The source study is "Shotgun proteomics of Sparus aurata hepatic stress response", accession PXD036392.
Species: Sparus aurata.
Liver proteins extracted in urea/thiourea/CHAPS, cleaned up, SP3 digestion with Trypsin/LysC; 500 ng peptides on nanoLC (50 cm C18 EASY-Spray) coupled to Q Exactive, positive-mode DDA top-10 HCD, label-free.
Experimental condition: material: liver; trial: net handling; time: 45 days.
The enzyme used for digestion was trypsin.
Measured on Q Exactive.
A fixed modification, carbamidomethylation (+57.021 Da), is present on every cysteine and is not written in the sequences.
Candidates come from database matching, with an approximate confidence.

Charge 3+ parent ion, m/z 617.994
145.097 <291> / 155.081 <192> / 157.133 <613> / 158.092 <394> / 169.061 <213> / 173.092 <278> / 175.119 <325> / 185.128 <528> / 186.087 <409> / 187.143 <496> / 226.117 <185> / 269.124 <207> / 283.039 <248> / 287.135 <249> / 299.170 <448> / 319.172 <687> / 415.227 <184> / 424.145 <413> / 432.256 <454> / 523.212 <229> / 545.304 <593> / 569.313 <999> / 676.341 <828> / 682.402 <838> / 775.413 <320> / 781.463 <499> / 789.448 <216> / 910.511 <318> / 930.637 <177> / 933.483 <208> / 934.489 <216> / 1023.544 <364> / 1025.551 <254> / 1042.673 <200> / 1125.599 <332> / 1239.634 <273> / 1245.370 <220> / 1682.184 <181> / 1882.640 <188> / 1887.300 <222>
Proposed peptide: LANATAANTNEVIHLSGR [near certain]
Modifications: none
Formula: C77H130N26O27
Calculated mass: 1850.9599 Da
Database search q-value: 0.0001
Protein: Bifunctional protein GlmU-like (LOC115573760, A0A671WBG5)
Taxon: Sparus aurata
Order not shown by the fragments: L1-A2, A4-A7, T9-N10, S16-G17
Peaks accounted for:
145.097 <291> (AT-CO internal) / 155.081 <192> (AT-H2O internal) / 157.133 <613> (a2+) / 158.092 <394> (y1-NH3+) / 169.061 <213> (unknown) / 173.092 <278> (AT internal) / 175.119 <325> (y1+) / 185.128 <528> (b2+) / 186.087 <409> (AN internal) / 187.143 <496> (unknown) / 226.117 <185> (unknown) / 269.124 <207> (NAT-H2O internal) / 283.039 <248> (unknown) / 287.135 <249> (NAT internal) / 299.170 <448> (b3+) / 319.172 <687> (y3+) / 415.227 <184> (y4-NH3+) / 424.145 <413> (unknown) / 432.256 <454> (y4+) / 523.212 <229> (unknown) / 545.304 <593> (unknown) / 569.313 <999> (y5+) / 676.341 <828> (unknown) / 682.402 <838> (y6+) / 775.413 <320> (unknown) / 781.463 <499> (y7+) / 789.448 <216> (unknown) / 910.511 <318> (y8+) / 930.637 <177> (unknown) / 933.483 <208> (unknown) / 934.489 <216> (unknown) / 1023.544 <364> (unknown) / 1025.551 <254> (unknown) / 1042.673 <200> (unknown) / 1125.599 <332> (y10+) / 1239.634 <273> (y11+) / 1245.370 <220> (unknown) / 1682.184 <181> (unknown) / 1882.640 <188> (unknown) / 1887.300 <222> (unknown)